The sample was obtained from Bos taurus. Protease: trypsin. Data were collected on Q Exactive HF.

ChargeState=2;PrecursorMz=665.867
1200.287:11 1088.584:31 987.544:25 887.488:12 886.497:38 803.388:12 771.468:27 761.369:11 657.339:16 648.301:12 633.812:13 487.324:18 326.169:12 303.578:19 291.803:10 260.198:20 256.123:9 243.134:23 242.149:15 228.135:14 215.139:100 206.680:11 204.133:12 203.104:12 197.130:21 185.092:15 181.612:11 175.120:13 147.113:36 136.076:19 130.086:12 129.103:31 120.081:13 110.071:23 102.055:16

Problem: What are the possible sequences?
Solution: EITTDGQVQVLK, probability 0.99

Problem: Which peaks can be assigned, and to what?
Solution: {"102.055": "a1", "129.103": "y1-H2O", "130.086": "y1-NH3", "147.113": "y1", "185.092": "internal TT-H2O", "203.104": "internal TT", "215.139": "a2", "228.135": "internal QV", "243.134": "b2", "260.198": "y2", "326.169": "b3-H2O", "487.324": "y4", "657.339": "precursor-NH3++", "771.468": "y7", "886.497": "y8", "987.544": "y9", "1088.584": "y10"}